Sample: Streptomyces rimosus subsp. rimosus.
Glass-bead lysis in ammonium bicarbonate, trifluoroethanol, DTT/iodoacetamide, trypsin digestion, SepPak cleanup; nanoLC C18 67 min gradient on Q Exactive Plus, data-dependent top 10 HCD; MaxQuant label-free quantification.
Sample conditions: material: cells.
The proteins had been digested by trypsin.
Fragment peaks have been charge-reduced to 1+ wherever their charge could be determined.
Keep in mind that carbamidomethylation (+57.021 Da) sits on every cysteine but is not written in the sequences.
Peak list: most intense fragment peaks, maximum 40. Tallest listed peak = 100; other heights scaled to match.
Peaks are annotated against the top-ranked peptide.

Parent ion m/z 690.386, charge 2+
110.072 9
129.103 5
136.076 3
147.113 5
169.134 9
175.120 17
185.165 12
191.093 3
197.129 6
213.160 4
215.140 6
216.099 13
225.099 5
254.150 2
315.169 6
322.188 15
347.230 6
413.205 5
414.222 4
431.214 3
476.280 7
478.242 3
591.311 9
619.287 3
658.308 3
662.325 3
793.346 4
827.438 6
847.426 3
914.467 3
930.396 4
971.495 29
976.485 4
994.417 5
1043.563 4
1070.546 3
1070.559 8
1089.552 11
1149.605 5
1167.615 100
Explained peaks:
y1+ +R: 175.120
y5+: 591.311
y7+ +HV: 827.438
y7++: 414.222
y8+ +S: 914.467
y9+ +G: 971.495
y10+ +V: 1070.559
y11+ +P: 1167.615
b2+ +LV: 213.160
y11-H2O+: 1149.605
a2+: 185.165
internal VP-CO: 169.134
internal VP: 197.129
internal SH: 225.099
internal PVG: 254.150
internal PVGSH: 478.242
Imm-H: 110.072
Best match: LVPVGSHVTVSER, 99%
Modified residues: none | Theoretical neutral mass: 1378.7569 Da | Explained intensity: 65% | Bond coverage: 7 of 12 | Organism: Streptomyces rimosus | Observed mass: 1378.757 Da